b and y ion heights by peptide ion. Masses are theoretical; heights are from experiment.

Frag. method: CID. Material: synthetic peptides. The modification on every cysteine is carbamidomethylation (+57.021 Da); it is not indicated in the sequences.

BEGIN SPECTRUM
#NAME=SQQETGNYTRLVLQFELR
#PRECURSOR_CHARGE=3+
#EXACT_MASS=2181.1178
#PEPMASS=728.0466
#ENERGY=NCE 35
m/z (Th)	Relative intensity	ion
216.098	27	b2
288.203	24	y2
344.156	24	b3
346.690	3	y5++
403.232	16	y6++
417.246	29	y3
452.766	3	y7++
473.199	30	b4
509.308	3	y8++
564.314	84	y4
574.247	38	b5
583.265	43	b10++
587.359	28	y9++
631.268	60	b6
637.883	68	y10++
639.807	130	b11++
689.341	239	b12++
692.373	134	y5
719.414	49	y11++
745.884	71	b13++
776.436	30	y12++
805.457	556	y6
809.913	64	b14++
855.470	266	y14++
883.447	31	b15++
904.525	37	y7
908.374	8	b8
919.992	338	y15++
947.968	35	b16++
984.021	1000	y16++
1004.510	31	b17++
1009.422	4	b9
1017.609	16	y8
1165.523	2	b10
1274.758	1	y10
1278.607	4	b11
1377.676	6	b12
1437.821	1	y11
1490.760	1	b13
1551.864	1	y12
1618.818	1	b14
END SPECTRUM

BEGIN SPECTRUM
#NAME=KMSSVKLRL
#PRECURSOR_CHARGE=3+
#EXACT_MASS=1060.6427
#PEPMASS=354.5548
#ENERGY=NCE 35
m/z (Th)	Relative intensity	ion
132.102	5	y1
144.605	1	y2++
174.091	1	b3++
201.147	9	y3++
217.607	1	b4++
260.143	1	b2
265.195	54	y4++
267.141	1	b5++
288.203	27	y2
314.729	18	y5++
331.189	6	b6++
347.175	1	b3
358.245	19	y6++
401.287	230	y3
434.207	8	b4
467.281	1000	y8++
529.382	71	y4
533.275	13	b5
628.450	7	y5
661.370	1	b6
715.482	7	y6
774.454	1	b7
802.515	3	y7
END SPECTRUM

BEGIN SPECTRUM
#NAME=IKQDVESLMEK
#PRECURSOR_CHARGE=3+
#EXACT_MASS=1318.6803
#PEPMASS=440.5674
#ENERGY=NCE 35
m/z (Th)	Relative intensity	ion
138.581	3	y2++
147.113	58	y1
204.102	13	y3++
242.186	68	b2
243.140	119	b4++
260.644	40	y4++
276.155	105	y2
292.674	364	b5++
304.160	182	y5++
357.195	504	b6++
368.681	79	y6++
370.245	64	b3
400.711	131	b7++
407.196	438	y3
418.215	181	y7++
457.253	86	b8++
485.272	258	b4
520.280	222	y4
522.773	84	b9++
539.758	116	y9++
584.340	189	b5
587.295	82	b10++
603.805	1000	y10++
607.312	788	y5
713.383	118	b6
736.355	452	y6
800.415	40	b7
835.423	14	y7
913.499	11	b8
1078.509	2	y9
END SPECTRUM

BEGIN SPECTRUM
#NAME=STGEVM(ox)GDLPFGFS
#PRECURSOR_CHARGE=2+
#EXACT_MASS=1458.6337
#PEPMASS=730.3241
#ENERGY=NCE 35
m/z (Th)	Relative intensity	ion
253.118	19	y2
310.140	22	y3
375.151	59	b4
457.208	37	y4
474.219	107	b5
554.261	909	y5
621.255	389	b6
667.345	319	y6
678.276	1000	b7
782.372	39	y7
793.303	287	b8
839.393	179	y8
906.387	913	b9
986.429	174	y9
1003.440	46	b10
1085.497	88	y10
1150.509	208	b11
1207.530	443	b12
1214.540	8	y11
1271.561	5	y12
1354.598	4	b13
END SPECTRUM

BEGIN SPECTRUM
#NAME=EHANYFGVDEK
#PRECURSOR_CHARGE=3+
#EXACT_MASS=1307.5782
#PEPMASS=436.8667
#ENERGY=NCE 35
m/z (Th)	Relative intensity	ion
147.113	25	y1
196.095	1	y3++
245.629	23	y4++
267.109	14	b2
274.140	81	y5++
276.155	44	y2
308.130	25	b5++
338.146	16	b3
347.674	149	y6++
381.664	437	b6++
391.182	117	y3
410.175	81	b7++
452.189	41	b4
459.709	40	b8++
486.227	9	y8++
490.251	98	y4
517.222	158	b9++
547.272	1000	y5
590.275	50	y10++
615.252	254	b5
694.341	41	y6
762.321	38	b6
819.342	16	b7
857.404	2	y7
1033.437	1	b9
1042.484	1	y9
END SPECTRUM

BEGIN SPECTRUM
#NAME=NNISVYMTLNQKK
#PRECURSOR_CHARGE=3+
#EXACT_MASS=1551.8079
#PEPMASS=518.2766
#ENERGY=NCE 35
m/z (Th)	Relative intensity	ion
147.113	8	y1
202.137	4	y3++
229.093	132	b2
259.158	11	y4++
275.208	4	y2
342.177	130	b3
366.224	20	y6++
403.266	26	y3
429.209	55	b4
431.744	55	y7++
513.276	41	y8++
517.309	1	y4
528.278	12	b5
562.810	232	y9++
606.326	926	y10++
630.393	24	y5
662.868	1000	y11++
691.341	19	b6
703.858	60	b12++
719.890	189	y12++
731.441	58	y6
822.381	19	b7
862.482	8	y7
923.429	5	b8
1036.513	1	b9
END SPECTRUM

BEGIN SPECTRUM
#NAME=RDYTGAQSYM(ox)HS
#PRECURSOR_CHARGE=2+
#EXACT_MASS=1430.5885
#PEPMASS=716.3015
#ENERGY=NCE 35
m/z (Th)	Relative intensity	ion
243.109	159	y2
272.135	88	b2
390.144	94	y3
396.685	2	b7++
420.171	5	y7++
435.199	28	b3
440.201	10	b8++
448.682	8	y8++
499.206	10	y9++
521.733	7	b9++
536.246	80	b4
553.208	69	y4
593.268	61	b5
595.251	61	b10++
638.251	2	y11++
640.240	264	y5
663.780	1000	b11++
664.305	1000	b6
768.298	32	y6
792.363	365	b7
839.335	26	y7
879.396	183	b8
896.357	70	y8
997.404	33	y9
1042.459	382	b9
1160.468	98	y10
1189.494	641	b10
1275.495	15	y11
END SPECTRUM

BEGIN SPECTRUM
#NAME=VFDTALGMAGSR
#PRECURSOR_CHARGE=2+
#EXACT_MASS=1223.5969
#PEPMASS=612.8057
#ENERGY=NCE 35
m/z (Th)	Relative intensity	ion
175.119	6	y1
247.144	68	b2
262.151	41	y2
319.172	163	y3
346.181	8	y7++
362.171	64	b3
381.700	3	y8++
390.210	243	y4
463.219	95	b4
489.737	25	y10++
521.250	179	y5
534.256	360	b5
563.271	28	y11++
578.271	1000	y6
647.340	529	b6
691.356	637	y7
704.361	115	b7
762.393	138	y8
835.402	172	b8
863.440	126	y9
906.439	173	b9
963.460	68	b10
978.467	352	y10
1050.492	20	b11
1125.536	14	y11
END SPECTRUM

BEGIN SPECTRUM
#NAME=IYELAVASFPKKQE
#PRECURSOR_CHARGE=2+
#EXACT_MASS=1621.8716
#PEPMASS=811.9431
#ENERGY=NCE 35
m/z (Th)	Relative intensity	ion
276.119	52	y2
277.155	89	b2
404.214	166	y3
406.197	258	b3
432.235	47	y7++
467.753	16	y8++
517.287	31	y9++
519.281	87	b4
532.309	79	y4
552.806	47	y10++
590.318	193	b5
609.348	135	y11++
629.362	889	y5
673.869	280	y12++
674.387	280	b12++
689.387	209	b6
738.417	602	b13++
755.401	154	y13++
760.424	157	b7
776.430	372	y6
847.456	55	b8
863.462	624	y7
934.499	1000	y8
994.524	78	b9
1033.568	612	y9
1091.577	7	b10
1104.605	420	y10
1217.689	131	y11
1219.672	16	b11
1346.731	78	y12
1347.767	429	b12
1475.826	3	b13
1509.795	3	y13
END SPECTRUM

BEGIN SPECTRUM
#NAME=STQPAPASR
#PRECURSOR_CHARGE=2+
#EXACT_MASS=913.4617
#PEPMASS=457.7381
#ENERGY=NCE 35
m/z (Th)	Relative intensity	ion
175.119	113	y1
189.087	25	b2
215.624	9	y4++
251.143	14	y5++
262.151	20	y2
317.146	96	b3
333.188	14	y3
363.698	384	y7++
430.241	141	y4
485.235	54	b5
501.278	37	y5
582.288	28	b6
598.331	1000	y6
653.325	5	b7
726.389	43	y7
740.357	19	b8
827.437	1	y8
END SPECTRUM

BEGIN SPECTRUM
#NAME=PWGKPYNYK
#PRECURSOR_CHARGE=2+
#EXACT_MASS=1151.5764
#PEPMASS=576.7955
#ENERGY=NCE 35
m/z (Th)	Relative intensity	ion
235.132	3	b4++
284.139	367	b2
294.145	3	y4++
310.176	43	y2
341.161	93	b3
365.190	8	b6++
406.719	12	y6++
422.211	8	b7++
424.219	31	y3
435.229	14	y7++
469.256	190	b4
503.743	61	b8++
528.269	399	y8++
566.309	49	b5
587.282	20	y4
684.335	722	y5
729.372	38	b6
812.430	69	y6
843.415	65	b7
869.452	1000	y7
1006.478	101	b8
1055.531	103	y8
END SPECTRUM